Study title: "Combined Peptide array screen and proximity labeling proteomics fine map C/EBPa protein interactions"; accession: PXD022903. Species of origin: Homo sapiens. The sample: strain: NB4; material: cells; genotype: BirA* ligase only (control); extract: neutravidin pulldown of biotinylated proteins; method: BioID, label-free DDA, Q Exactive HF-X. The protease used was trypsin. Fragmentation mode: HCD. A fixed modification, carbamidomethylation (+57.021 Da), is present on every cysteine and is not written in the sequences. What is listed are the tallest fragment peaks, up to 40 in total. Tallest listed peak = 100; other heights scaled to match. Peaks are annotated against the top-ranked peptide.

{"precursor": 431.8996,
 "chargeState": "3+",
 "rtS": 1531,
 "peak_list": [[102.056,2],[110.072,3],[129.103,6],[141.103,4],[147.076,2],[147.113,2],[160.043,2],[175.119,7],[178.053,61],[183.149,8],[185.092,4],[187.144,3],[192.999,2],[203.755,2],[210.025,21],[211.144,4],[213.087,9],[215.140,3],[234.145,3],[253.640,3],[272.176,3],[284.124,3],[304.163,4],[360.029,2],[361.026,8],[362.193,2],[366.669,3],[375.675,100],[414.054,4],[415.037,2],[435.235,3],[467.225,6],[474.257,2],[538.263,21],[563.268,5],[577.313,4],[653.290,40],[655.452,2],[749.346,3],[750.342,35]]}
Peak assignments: 129.103 (y1-H2O+), 147.076 (a2+), 147.113 (y1+), 577.313 (y5+)
Interpretation: SSTINTIMGNKK
ID confidence: 0.60
Competing matches: none of these (0.40)
Observed mass: 1292.677 Da